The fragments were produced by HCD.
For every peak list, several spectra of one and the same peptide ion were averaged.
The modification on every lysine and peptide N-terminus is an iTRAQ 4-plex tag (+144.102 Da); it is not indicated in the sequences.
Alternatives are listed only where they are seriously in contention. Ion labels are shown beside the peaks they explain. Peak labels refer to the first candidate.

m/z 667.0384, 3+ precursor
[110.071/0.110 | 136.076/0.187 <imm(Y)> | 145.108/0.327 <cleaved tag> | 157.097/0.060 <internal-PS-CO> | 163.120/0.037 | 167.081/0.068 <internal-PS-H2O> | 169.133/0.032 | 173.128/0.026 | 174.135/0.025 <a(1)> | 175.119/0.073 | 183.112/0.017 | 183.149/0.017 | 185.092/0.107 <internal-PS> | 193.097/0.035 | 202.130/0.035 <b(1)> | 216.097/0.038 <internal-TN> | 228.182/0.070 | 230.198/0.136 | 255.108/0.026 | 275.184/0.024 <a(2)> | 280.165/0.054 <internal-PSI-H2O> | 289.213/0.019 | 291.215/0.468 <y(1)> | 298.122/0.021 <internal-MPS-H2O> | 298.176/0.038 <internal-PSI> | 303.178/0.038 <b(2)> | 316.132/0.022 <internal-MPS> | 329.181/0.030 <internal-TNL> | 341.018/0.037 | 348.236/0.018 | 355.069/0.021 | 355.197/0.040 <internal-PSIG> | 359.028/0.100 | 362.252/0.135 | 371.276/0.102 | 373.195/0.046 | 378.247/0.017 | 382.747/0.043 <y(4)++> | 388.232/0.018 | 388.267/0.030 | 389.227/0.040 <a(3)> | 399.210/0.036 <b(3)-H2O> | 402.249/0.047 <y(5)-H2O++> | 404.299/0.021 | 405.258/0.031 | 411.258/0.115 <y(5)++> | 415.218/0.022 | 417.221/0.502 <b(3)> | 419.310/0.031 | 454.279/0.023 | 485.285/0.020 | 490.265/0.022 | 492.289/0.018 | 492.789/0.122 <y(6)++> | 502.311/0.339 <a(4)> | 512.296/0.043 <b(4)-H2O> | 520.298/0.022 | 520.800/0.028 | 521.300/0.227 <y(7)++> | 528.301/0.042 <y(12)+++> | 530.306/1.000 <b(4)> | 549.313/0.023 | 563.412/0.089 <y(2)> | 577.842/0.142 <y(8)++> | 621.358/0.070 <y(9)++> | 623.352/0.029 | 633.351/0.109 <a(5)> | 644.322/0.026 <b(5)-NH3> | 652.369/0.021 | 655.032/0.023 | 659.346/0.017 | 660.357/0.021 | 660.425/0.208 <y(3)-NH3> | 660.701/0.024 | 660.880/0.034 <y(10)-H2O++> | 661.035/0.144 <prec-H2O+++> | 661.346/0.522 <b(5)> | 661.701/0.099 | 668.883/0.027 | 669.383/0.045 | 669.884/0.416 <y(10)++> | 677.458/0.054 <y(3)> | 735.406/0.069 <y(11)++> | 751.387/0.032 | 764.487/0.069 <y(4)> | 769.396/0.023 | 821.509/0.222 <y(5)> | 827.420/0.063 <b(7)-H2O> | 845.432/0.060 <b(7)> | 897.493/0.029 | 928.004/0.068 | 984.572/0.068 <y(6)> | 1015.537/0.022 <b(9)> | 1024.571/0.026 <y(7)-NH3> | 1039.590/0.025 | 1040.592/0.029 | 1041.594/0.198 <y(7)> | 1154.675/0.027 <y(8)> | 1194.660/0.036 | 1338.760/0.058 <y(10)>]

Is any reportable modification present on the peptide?
The answer is no.

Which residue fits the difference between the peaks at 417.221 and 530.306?
The residue matching the gap of 113.085 is leucine or isoleucine (L/I), residue mass 113.084.

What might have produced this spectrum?
GTNLMPSIGYGSNKK 0.99